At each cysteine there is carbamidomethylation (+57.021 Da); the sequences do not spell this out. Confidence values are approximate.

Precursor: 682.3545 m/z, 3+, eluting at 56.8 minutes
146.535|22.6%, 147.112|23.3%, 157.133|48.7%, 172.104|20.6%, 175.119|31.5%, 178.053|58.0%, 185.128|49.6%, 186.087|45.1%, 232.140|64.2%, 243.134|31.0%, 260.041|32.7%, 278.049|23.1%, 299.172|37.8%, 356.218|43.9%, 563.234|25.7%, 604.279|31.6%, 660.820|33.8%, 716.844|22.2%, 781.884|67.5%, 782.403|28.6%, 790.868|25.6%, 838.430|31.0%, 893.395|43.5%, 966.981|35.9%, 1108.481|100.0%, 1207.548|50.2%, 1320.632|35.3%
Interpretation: IAGQLLEIVSQSKDESDGR
Confidence: 0.99
PTMs: none; Molecular formula: C85H145N25O33; Calculated mass: 2044.0437 Da; Error: -1.0 ppm; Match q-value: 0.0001; Protein: MIF4G domain-containing protein (ASPBRDRAFT_195873, A0A1L9UJ41); Residues: 1129-1147; Neutral mass: 2044.042 Da
Annotation:
| m/z | ion |
|---|---|
| 175.119 | y(1)+ |
| 232.140 | y(2)+ |
| 563.234 | y(5)+ |
| 893.395 | y(8)+ |
| 1108.481 | y(10)+ |
| 1207.548 | y(11)+ |
| 604.279 | y(11)++ |
| 1320.632 | y(12)+ |
| 660.820 | y(12)++ |
| 781.884 | y(14)++ |
| 838.430 | y(15)++ |
| 185.128 | b(2)+ |
| 157.133 | a(2)+ |
| 186.087 | int GQ |
| 243.134 | int LE |
| 299.172 | int GQL |
| 356.218 | int LLE |

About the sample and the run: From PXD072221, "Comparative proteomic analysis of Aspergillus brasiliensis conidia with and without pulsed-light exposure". Sampled organism(s): Aspergillus brasiliensis CBS 101740. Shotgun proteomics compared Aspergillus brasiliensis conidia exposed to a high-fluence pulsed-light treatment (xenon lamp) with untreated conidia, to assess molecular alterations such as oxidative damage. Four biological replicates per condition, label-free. Conditions of this sample: strain: CBS 101740; material: conidia; treatment: pulsed light; dose: 1.24 J/cm2. Enzyme: trypsin. The peptides were measured on Q Exactive HF.